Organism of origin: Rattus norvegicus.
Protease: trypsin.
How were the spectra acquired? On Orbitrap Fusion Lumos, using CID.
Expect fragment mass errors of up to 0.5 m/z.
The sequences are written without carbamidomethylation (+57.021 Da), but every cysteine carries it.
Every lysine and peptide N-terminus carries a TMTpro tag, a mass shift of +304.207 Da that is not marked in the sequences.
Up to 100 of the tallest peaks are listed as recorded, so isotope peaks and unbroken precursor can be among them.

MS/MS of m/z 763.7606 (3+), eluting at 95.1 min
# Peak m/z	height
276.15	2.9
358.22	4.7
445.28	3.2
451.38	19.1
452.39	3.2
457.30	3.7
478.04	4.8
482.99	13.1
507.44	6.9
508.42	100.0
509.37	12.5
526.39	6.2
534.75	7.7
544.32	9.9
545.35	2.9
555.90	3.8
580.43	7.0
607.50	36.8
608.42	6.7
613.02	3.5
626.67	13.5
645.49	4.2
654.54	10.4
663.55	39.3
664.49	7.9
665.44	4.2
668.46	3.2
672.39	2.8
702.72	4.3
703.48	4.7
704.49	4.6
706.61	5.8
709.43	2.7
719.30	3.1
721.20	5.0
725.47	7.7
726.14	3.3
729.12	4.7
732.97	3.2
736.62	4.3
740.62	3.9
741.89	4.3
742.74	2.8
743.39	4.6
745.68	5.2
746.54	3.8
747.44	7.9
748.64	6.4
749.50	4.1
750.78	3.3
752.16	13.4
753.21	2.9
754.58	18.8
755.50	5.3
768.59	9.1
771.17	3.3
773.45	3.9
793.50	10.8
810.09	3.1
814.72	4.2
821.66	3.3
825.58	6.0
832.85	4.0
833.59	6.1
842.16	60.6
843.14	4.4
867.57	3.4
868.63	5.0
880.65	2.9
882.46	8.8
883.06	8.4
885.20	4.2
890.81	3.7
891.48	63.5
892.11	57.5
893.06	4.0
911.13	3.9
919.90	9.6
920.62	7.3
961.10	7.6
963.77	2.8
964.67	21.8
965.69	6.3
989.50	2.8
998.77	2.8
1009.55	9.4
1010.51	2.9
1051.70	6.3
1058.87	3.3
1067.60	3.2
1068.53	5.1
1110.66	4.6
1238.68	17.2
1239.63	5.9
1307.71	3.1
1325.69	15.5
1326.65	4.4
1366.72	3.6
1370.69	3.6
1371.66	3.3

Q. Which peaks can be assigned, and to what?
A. 451.38 -> y1 | 508.42 -> y2 | 607.50 -> y3 | 754.58 -> y4 | 867.57 -> y5 | 964.67 -> y6 | 482.99 -> y6++ | 1051.70 -> y7 | 526.39 -> y7++ | 793.50 -> b4 | 880.65 -> b5 | 1009.55 -> b6 | 1110.66 -> b7 | 1238.68 -> b8 | 1325.69 -> b9 | 663.55 -> b9++ | 768.59 -> b11++ | 842.16 -> b12++ | 891.48 -> b13++ | 1307.71 -> b9-H2O | 654.54 -> b9-H2O++ | 882.46 -> b13-H2O++ | 919.90 -> y14++ or b14++ | 509.37 -> y2 isotope | 608.42 -> y3 isotope | 755.50 -> y4 isotope | 965.69 -> y6 isotope | 1010.51 -> b6 isotope | 1239.63 -> b8 isotope | 1326.65 -> b9 isotope

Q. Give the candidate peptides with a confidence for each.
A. M[Oxidation]IVESETQSPLFVGK
Match confidence: very high, 99%